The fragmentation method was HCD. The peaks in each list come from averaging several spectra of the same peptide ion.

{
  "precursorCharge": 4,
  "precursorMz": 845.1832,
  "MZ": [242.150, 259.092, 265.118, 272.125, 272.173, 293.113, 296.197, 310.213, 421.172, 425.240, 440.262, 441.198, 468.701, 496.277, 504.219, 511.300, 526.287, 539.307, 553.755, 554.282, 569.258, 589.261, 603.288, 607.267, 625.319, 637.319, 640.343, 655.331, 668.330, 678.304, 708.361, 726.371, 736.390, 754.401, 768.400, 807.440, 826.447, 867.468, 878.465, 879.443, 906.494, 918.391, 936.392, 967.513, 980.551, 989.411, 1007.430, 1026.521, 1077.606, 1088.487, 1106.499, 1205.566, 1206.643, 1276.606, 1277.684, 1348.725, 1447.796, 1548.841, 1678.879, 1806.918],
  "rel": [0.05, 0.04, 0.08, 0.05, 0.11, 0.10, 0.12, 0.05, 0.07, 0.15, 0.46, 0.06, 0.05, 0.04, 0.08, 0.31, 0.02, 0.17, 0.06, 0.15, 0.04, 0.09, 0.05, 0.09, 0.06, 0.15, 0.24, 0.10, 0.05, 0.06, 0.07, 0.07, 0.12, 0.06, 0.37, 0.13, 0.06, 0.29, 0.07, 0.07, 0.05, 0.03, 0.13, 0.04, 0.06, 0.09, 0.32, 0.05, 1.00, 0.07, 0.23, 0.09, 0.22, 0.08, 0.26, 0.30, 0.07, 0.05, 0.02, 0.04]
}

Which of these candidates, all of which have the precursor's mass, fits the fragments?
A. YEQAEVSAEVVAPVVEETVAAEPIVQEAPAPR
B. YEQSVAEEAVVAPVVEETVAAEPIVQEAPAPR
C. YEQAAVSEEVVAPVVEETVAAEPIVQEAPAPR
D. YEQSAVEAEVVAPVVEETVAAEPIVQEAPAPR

The answer is B. Matched ions (b and y): 21 for A, 24 for B, 21 for C and 22 for D.

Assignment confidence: secure
Peak annotations: 1077.61 y10 | 440.26 y4 | 768.40 y7 | 1007.43 b9 | 511.30 y5 | 1348.73 y13 | 867.47 y8 | 1277.68 y12 | 640.34 y6 | 1106.50 b10 | 1206.64 y11 | 539.31 y10++ | 554.28 int PVVEE | 425.24 int PVVE | 936.39 b8 | 296.20 int PVV | 272.17 y2 | 655.33 int PVVEET | 293.11 b2 | 989.41 b9-H2O | 589.26 b5-H2O | 607.27 b5 | 1205.57 b11 | 265.12 a2 | 1276.61 b12 | 1088.49 b10-H2O | 421.17 b3 | 1447.80 y14 | 678.30 b6 | 980.55 y9 | 1548.84 y15 | 272.13 int AAE | 310.21 int PIV | 242.15 int VAA | 259.09 int EE | 1806.92 y17 | 918.39 b8-H2O